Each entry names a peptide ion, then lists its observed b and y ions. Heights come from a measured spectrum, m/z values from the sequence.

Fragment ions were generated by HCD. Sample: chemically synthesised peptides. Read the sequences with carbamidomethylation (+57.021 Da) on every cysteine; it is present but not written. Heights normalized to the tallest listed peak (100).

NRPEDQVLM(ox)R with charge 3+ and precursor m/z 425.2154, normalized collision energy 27
mass=175.119, I=25, assignment=y1
mass=218.123, I=11, assignment=y3^2
mass=249.127, I=3, assignment=b4^2
mass=267.657, I=4, assignment=y4^2
mass=271.151, I=20, assignment=b2
mass=306.640, I=8, assignment=b5^2
mass=322.154, I=20, assignment=y2
mass=370.670, I=7, assignment=b6^2
mass=420.204, I=4, assignment=b7^2
mass=435.238, I=100, assignment=y3
mass=476.746, I=1, assignment=b8^2
mass=497.247, I=17, assignment=b4
mass=502.247, I=3, assignment=y8^2
mass=534.307, I=32, assignment=y4
mass=580.298, I=4, assignment=y9^2
mass=612.274, I=43, assignment=b5
mass=662.365, I=4, assignment=y5
mass=740.332, I=54, assignment=b6
mass=777.392, I=1, assignment=y6
mass=839.401, I=7, assignment=b7

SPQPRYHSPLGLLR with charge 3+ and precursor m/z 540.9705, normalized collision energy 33
mass=175.119, I=12, assignment=y1
mass=185.092, I=12, assignment=b2
mass=286.200, I=1, assignment=y5^2
mass=288.203, I=2, assignment=y2
mass=313.151, I=4, assignment=b3
mass=334.726, I=33, assignment=y6^2
mass=365.188, I=1, assignment=b6^2
mass=378.242, I=6, assignment=y7^2
mass=401.287, I=2, assignment=y3
mass=410.203, I=1, assignment=b4
mass=433.717, I=22, assignment=b7^2
mass=446.772, I=1, assignment=y8^2
mass=458.309, I=36, assignment=y4
mass=477.233, I=24, assignment=b8^2
mass=525.759, I=4, assignment=b9^2
mass=566.305, I=3, assignment=b5
mass=571.393, I=23, assignment=y5
mass=582.301, I=2, assignment=b10^2
mass=606.354, I=3, assignment=y10^2
mass=610.812, I=2, assignment=b11^2
mass=654.880, I=100, assignment=y11^2
mass=667.354, I=1, assignment=b12^2
mass=668.445, I=80, assignment=y6
mass=718.910, I=34, assignment=y12^2
mass=723.896, I=1, assignment=b13^2
mass=729.368, I=5, assignment=b6
mass=755.477, I=17, assignment=y7
mass=767.436, I=8, assignment=y13^2
mass=866.427, I=13, assignment=b7
mass=892.536, I=1, assignment=y8
mass=953.459, I=12, assignment=b8
mass=1055.600, I=1, assignment=y9

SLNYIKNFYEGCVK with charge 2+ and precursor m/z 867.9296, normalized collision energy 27
mass=147.113, I=19, assignment=y1
mass=201.123, I=20, assignment=b2
mass=246.181, I=18, assignment=y2
mass=315.166, I=69, assignment=b3
mass=406.212, I=8, assignment=y3
mass=463.233, I=44, assignment=y4
mass=478.230, I=78, assignment=b4
mass=572.776, I=10, assignment=y9^2
mass=591.314, I=22, assignment=b5
mass=592.276, I=19, assignment=y5
mass=629.318, I=7, assignment=y10^2
mass=636.817, I=2, assignment=b10^2
mass=665.327, I=2, assignment=b11^2
mass=710.850, I=18, assignment=y11^2
mass=755.339, I=25, assignment=y6
mass=767.872, I=48, assignment=y12^2
mass=824.414, I=6, assignment=y13^2
mass=833.452, I=9, assignment=b7
mass=902.408, I=27, assignment=y7
mass=980.520, I=9, assignment=b8
mass=1016.451, I=76, assignment=y8
mass=1143.583, I=7, assignment=b9
mass=1144.546, I=100, assignment=y9
mass=1257.630, I=46, assignment=y10
mass=1272.626, I=7, assignment=b10
mass=1329.647, I=6, assignment=b11
mass=1420.693, I=16, assignment=y11
mass=1489.678, I=4, assignment=b12
mass=1534.736, I=9, assignment=y12
mass=1588.746, I=6, assignment=b13

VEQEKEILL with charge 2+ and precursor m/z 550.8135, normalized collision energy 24
mass=132.102, I=37, assignment=y1
mass=229.118, I=33, assignment=b2
mass=245.186, I=35, assignment=y2
mass=357.177, I=4, assignment=b3
mass=372.182, I=3, assignment=b6^2
mass=428.724, I=16, assignment=b7^2
mass=436.758, I=11, assignment=y7^2
mass=485.266, I=15, assignment=b8^2
mass=486.219, I=6, assignment=b4
mass=501.279, I=3, assignment=y8^2
mass=614.314, I=3, assignment=b5
mass=615.408, I=5, assignment=y5
mass=743.357, I=22, assignment=b6
mass=856.441, I=100, assignment=b7
mass=872.509, I=40, assignment=y7
mass=969.525, I=48, assignment=b8
mass=1001.551, I=9, assignment=y8

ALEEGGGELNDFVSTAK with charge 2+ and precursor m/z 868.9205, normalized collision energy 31
mass=147.113, I=12, assignment=y1
mass=185.128, I=100, assignment=b2
mass=218.150, I=18, assignment=y2
mass=314.171, I=44, assignment=b3
mass=319.198, I=19, assignment=y3
mass=406.230, I=90, assignment=y4
mass=443.214, I=11, assignment=b4
mass=500.235, I=3, assignment=b5
mass=505.298, I=28, assignment=y5
mass=557.257, I=3, assignment=b6
mass=614.278, I=5, assignment=b7
mass=647.817, I=5, assignment=y13^2
mass=652.366, I=29, assignment=y6
mass=712.339, I=3, assignment=y14^2
mass=743.321, I=7, assignment=b8
mass=767.393, I=28, assignment=y7
mass=776.860, I=2, assignment=y15^2
mass=833.402, I=2, assignment=y16^2
mass=856.405, I=4, assignment=b9
mass=881.436, I=55, assignment=y8
mass=994.520, I=53, assignment=y9
mass=1085.475, I=2, assignment=b11
mass=1123.563, I=17, assignment=y10
mass=1180.584, I=27, assignment=y11
mass=1232.543, I=2, assignment=b12
mass=1237.606, I=35, assignment=y12
mass=1294.627, I=86, assignment=y13
mass=1423.670, I=35, assignment=y14
mass=1552.713, I=13, assignment=y15

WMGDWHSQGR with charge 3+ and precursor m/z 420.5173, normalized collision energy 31
mass=175.119, I=25, assignment=y1
mass=224.119, I=3, assignment=y4^2
mass=232.140, I=9, assignment=y2
mass=292.649, I=34, assignment=y5^2
mass=318.127, I=1, assignment=b2
mass=360.199, I=15, assignment=y3
mass=385.688, I=22, assignment=y6^2
mass=443.202, I=7, assignment=y7^2
mass=447.231, I=100, assignment=y4
mass=471.712, I=27, assignment=y8^2
mass=490.175, I=2, assignment=b4
mass=537.233, I=19, assignment=y9^2
mass=584.290, I=53, assignment=y5
mass=770.369, I=10, assignment=y6
mass=885.396, I=4, assignment=y7
mass=942.418, I=6, assignment=y8

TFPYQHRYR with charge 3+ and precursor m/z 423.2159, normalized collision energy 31
mass=175.119, I=6, assignment=y1
mass=249.123, I=4, assignment=b2
mass=316.175, I=1, assignment=y4^2
mass=338.182, I=2, assignment=y2
mass=380.204, I=6, assignment=y5^2
mass=461.736, I=20, assignment=y6^2
mass=494.283, I=1, assignment=y3
mass=510.262, I=100, assignment=y7^2
mass=583.796, I=2, assignment=y8^2
mass=631.342, I=1, assignment=y4
mass=759.401, I=1, assignment=y5
mass=922.464, I=1, assignment=y6

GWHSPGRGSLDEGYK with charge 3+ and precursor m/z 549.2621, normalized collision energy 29
mass=147.113, I=47, assignment=y1
mass=244.108, I=11, assignment=b2
mass=310.176, I=5, assignment=y2
mass=367.198, I=12, assignment=y3
mass=381.167, I=20, assignment=b3
mass=418.202, I=4, assignment=b8^2
mass=496.240, I=26, assignment=y4
mass=518.260, I=9, assignment=b10^2
mass=541.267, I=6, assignment=y10^2
mass=565.252, I=4, assignment=b5
mass=575.773, I=15, assignment=b11^2
mass=589.794, I=60, assignment=y11^2
mass=611.267, I=3, assignment=y5
mass=633.310, I=100, assignment=y12^2
mass=640.294, I=5, assignment=b12^2
mass=668.805, I=14, assignment=b13^2
mass=701.839, I=72, assignment=y13^2
mass=750.337, I=11, assignment=b14^2
mass=811.383, I=4, assignment=y7
mass=1178.580, I=5, assignment=y11

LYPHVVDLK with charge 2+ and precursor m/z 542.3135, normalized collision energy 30
mass=147.113, I=15, assignment=y1
mass=260.197, I=68, assignment=y2
mass=277.155, I=14, assignment=b2
mass=355.713, I=21, assignment=y6^2
mass=375.224, I=3, assignment=y3
mass=404.240, I=100, assignment=y7^2
mass=474.292, I=8, assignment=y4
mass=485.771, I=7, assignment=y8^2
mass=511.266, I=2, assignment=b4
mass=573.361, I=20, assignment=y5
mass=610.335, I=3, assignment=b5
mass=709.403, I=1, assignment=b6
mass=710.420, I=12, assignment=y6
mass=807.472, I=72, assignment=y7
mass=824.430, I=8, assignment=b7
mass=937.514, I=1, assignment=b8

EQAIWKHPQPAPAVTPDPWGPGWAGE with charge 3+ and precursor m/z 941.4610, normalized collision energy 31
mass=148.060, I=26, assignment=y1
mass=205.082, I=28, assignment=y2
mass=258.108, I=34, assignment=b2
mass=276.119, I=22, assignment=y3
mass=329.146, I=65, assignment=b3
mass=442.230, I=29, assignment=b4
mass=462.198, I=14, assignment=y4
mass=559.791, I=10, assignment=b9^2
mass=608.317, I=4, assignment=b10^2
mass=616.273, I=100, assignment=y6
mass=628.309, I=15, assignment=b5
mass=643.836, I=19, assignment=b11^2
mass=673.294, I=82, assignment=y7
mass=727.881, I=14, assignment=b13^2
mass=756.404, I=6, assignment=b6
mass=777.415, I=20, assignment=b14^2
mass=827.939, I=25, assignment=b15^2
mass=876.465, I=33, assignment=b16^2
mass=933.979, I=41, assignment=b17^2
mass=956.426, I=31, assignment=y9
mass=982.505, I=6, assignment=b18^2
mass=990.516, I=4, assignment=b8
mass=1075.545, I=17, assignment=b19^2
mass=1104.055, I=24, assignment=b20^2
mass=1118.574, I=28, assignment=b9
mass=1168.506, I=11, assignment=y11
mass=1181.092, I=6, assignment=b22^2
mass=1215.627, I=8, assignment=b10
mass=1286.664, I=23, assignment=b11
mass=1309.651, I=3, assignment=b24^2
mass=1454.754, I=4, assignment=b13
mass=1553.822, I=6, assignment=b14
mass=1654.870, I=9, assignment=b15
mass=1866.950, I=8, assignment=b17

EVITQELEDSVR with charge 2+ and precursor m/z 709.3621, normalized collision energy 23
mass=175.119, I=12, assignment=y1
mass=229.118, I=72, assignment=b2
mass=274.187, I=6, assignment=y2
mass=342.202, I=34, assignment=b3
mass=359.690, I=1, assignment=y6^2
mass=361.219, I=13, assignment=y3
mass=443.250, I=17, assignment=b4
mass=476.246, I=29, assignment=y4
mass=488.241, I=14, assignment=y8^2
mass=538.765, I=43, assignment=y9^2
mass=571.309, I=10, assignment=b5
mass=595.307, I=61, assignment=y10^2
mass=605.289, I=44, assignment=y5
mass=644.841, I=3, assignment=y11^2
mass=700.351, I=43, assignment=b6
mass=718.373, I=54, assignment=y6
mass=813.435, I=7, assignment=b7
mass=847.416, I=72, assignment=y7
mass=942.478, I=4, assignment=b8
mass=975.474, I=52, assignment=y8
mass=1057.505, I=3, assignment=b9
mass=1076.522, I=100, assignment=y9
mass=1144.537, I=1, assignment=b10
mass=1189.606, I=34, assignment=y10

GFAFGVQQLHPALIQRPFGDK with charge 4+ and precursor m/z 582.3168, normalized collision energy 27
mass=147.113, I=8, assignment=y1
mass=205.097, I=42, assignment=b2
mass=276.134, I=42, assignment=b3
mass=583.325, I=100, assignment=y15^3
mass=616.348, I=14, assignment=y16^3
mass=621.354, I=17, assignment=y11^2
mass=635.355, I=83, assignment=y17^3
mass=684.378, I=61, assignment=y18^3
mass=689.883, I=20, assignment=y12^2
mass=708.057, I=44, assignment=y19^3
mass=746.425, I=8, assignment=y13^2
mass=810.454, I=13, assignment=y14^2
mass=874.484, I=25, assignment=y15^2
mass=952.529, I=21, assignment=y17^2